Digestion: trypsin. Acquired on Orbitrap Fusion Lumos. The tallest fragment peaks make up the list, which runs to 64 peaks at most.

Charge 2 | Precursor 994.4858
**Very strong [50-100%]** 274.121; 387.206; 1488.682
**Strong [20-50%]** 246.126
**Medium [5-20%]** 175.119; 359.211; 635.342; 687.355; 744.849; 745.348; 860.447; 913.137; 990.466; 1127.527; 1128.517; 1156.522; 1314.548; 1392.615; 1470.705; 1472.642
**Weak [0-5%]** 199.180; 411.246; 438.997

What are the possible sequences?
C[+57.0215]LLIPTYHSTDFEVHR, 99%

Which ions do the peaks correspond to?
y12 1488.682, b3 387.206, b2 274.121, a2 246.126, y8 990.466, y12^2+ iso1 745.348, y5 687.355, y12^2+ 744.849, y9 1127.527, y1 175.119, a3 359.211, y3 411.246

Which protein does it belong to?
Dolichyl pyrophosphate Glc1Man9GlcNAc2 alpha-1,3-glucosyltransferase (ALG8, Q9BVK2), residues 26 to 41.

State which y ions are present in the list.
y1, y3, y5, y8, y9 and y12.